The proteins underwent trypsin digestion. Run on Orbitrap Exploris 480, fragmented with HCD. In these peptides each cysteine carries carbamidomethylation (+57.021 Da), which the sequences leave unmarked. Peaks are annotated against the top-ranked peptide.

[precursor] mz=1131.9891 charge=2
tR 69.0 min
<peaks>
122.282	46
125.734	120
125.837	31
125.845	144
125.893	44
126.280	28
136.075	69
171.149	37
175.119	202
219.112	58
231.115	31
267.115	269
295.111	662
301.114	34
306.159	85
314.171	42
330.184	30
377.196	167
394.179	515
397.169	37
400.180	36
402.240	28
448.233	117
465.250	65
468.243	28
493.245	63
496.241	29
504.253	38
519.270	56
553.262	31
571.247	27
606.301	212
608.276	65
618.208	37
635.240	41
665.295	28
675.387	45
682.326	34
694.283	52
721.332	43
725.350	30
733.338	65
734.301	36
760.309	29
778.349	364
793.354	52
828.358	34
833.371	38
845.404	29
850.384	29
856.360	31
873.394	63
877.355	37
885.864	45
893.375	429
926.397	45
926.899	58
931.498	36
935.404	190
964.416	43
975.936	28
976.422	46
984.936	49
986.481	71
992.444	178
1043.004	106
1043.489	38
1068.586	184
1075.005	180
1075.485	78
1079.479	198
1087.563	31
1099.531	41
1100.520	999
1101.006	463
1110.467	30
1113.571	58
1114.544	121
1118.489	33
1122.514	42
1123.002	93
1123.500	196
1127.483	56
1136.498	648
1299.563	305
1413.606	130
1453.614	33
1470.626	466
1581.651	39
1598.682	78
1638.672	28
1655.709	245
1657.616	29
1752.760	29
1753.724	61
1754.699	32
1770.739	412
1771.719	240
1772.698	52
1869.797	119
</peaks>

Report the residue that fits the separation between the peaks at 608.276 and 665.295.
Between the peaks lies a gap of 57.019, matching glycine (G), for which the residue mass is 57.021.

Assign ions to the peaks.
175.119 y1+
306.159 y2+
377.196 y3+
448.233 y4+
519.270 y5+
606.301 y6+
721.332 y7+
778.349 y8+
893.375 y9+
992.444 y10+
1079.479 y11+
1136.498 y12+
1299.563 y13+
1413.606 y14+
1470.626 y15+
1598.682 y16+
1655.709 y17+
828.358 y17++
1770.739 y18+
885.864 y18++
1869.797 y19+
935.404 y19++
984.936 y20++
295.111 b2+
394.179 b3+
493.245 b4+
608.276 b5+
665.295 b6+
793.354 b7+
964.416 b9+
1127.483 b10+
1118.489 y12-H2O+
1581.651 y16-NH3+
1638.672 y17-NH3+
877.355 y18-NH3++
926.397 y19-H2O++
926.899 y19-NH3++
975.936 y20-H2O++
976.422 y20-NH3++
267.115 a2+
465.250 a4+
231.115 internal MV
301.114 internal DGQ
314.171 internal VVD
330.184 internal MVV
400.180 internal VDGQ
136.075 immonium Y

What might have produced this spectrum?
* YMVVDGQGNYGSVDGDSAAAMR | 99%